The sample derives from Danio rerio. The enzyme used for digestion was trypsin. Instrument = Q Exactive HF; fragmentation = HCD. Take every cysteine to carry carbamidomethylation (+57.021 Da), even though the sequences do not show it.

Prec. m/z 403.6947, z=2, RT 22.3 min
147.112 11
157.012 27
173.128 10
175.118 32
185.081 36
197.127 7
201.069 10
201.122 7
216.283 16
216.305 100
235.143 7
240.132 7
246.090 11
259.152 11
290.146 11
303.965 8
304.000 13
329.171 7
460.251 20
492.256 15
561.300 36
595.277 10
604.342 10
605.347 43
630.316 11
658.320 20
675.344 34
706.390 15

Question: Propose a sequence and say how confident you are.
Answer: MNTGLDR
How sure: very high

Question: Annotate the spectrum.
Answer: 175.118 y1; 246.090 b2; 290.146 y2; 329.171 y6-H2O^2; 460.251 y4; 561.300 y5; 658.320 y6-NH3; 675.344 y6

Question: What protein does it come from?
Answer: Heterogeneous nuclear ribonucleoprotein M (hnrnpm, F1R2E0), residues 558 to 564.

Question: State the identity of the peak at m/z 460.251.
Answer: It is y4 at m/z 460.251: the last 4 residues (GLDR), charge 1+.

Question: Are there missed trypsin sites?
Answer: None were missed.

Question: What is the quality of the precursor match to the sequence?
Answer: -0.5 ppm, based on a calculated m/z of 403.6949.